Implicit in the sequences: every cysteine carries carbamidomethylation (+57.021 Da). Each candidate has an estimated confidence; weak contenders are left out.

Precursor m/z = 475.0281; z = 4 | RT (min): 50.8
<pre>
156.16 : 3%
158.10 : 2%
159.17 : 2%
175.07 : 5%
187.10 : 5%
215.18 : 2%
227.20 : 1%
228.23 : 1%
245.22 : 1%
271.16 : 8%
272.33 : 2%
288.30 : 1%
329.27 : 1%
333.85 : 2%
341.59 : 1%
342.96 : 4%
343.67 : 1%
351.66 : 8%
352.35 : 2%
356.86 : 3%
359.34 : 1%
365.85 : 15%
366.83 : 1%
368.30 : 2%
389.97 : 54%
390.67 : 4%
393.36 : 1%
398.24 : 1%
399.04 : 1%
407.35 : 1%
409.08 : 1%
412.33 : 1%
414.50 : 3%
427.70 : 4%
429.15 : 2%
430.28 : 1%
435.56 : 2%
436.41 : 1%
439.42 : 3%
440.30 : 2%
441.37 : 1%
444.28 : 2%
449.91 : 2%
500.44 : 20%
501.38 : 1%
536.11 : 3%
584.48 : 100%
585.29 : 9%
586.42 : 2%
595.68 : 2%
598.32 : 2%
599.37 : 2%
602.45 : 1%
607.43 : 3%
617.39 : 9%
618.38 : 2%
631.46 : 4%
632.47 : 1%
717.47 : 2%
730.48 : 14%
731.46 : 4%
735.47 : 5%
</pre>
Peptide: IKFEVLPAPTRDEILR [probable]
Chemical formula: C87H145N23O24
Theoretical neutral mass: 1896.0833 Da
Mass error: +0.0 ppm
Matched intensity: 67%
Cleavages seen: 5 of 15
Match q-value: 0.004
Protein's organism: Trypanosoma cruzi
Precursor neutral mass: 1896.083 Da
Order not shown by the fragments: I1-V5, P9-L15
Identified fragments: 584.48 -> y10^2+ | 389.97 -> y10^3+ | 500.44 -> y8^2+ | 365.85 -> b6^2+ | 730.48 -> b6 | 617.39 -> b5 | 271.16 -> y2-NH3 | 175.07 -> y1 | 731.46 -> b6 isotope | 536.11 -> y9^2+ | 158.10 -> y1-NH3 | 618.38 -> b5 isotope

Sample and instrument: Biological source: Trypanosoma cruzi Dm28c. Conditions of this sample: strain: Dm28c; treatment: pull-down bait TcSub2. The proteins underwent trypsin digestion. The instrument in this experiment was LTQ Orbitrap XL ETD. Expect fragment mass errors of up to 0.5 m/z.